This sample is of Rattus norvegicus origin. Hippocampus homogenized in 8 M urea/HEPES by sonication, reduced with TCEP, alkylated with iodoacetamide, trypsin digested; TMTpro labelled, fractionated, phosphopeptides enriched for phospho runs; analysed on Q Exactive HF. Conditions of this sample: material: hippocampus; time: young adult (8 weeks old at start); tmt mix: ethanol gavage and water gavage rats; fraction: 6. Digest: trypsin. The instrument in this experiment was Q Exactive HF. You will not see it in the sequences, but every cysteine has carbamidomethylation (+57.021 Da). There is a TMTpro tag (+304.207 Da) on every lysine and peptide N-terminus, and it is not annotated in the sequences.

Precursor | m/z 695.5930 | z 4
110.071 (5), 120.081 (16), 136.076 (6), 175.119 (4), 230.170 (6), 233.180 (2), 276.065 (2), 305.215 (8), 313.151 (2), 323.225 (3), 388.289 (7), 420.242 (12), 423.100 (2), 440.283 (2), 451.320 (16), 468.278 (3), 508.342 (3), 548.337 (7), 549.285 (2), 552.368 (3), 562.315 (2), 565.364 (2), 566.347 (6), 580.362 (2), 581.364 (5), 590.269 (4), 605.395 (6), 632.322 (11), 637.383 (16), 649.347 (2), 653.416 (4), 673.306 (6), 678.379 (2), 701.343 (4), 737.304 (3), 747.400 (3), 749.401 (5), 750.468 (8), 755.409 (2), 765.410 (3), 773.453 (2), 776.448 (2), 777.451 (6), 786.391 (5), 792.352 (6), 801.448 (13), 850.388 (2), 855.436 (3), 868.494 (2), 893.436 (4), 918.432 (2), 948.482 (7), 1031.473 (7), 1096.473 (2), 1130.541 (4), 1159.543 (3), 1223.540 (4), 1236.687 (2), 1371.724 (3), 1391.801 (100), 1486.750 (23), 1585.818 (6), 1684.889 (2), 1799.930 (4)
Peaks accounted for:
110.07	H immonium
120.08	F immonium
136.08	Y immonium
175.12	y1+
305.22	intact tag
420.24	b1+
590.27	y4+
632.32	b3+
673.31	y5-CH4SO+
737.30	y5+
786.39	y6-CH4SO+
792.35	b4+
850.39	y6+
855.44	int. DCFK
1031.47	y8-CH4SO+
1130.54	y9-CH4SO+
1371.72	b6+
1486.75	b7+
1585.82	b8+
1684.89	b9+
Peptide: DPDCFKDVVNMLM(ox)YHDR [high, 99%]
Chemical formula: C108[13C]14H189N27[15N]4O36S3; Monoisotopic mass: 2778.3425 Da; Explained intensity: 32%; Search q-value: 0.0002; From protein: Glycogen phosphorylase, brain form (Pygb, P53534); Location: 755-771; Taxon: Rattus norvegicus; Stretches of unproven order: P2-D3, F5-K6, N10-M11, Y14-D16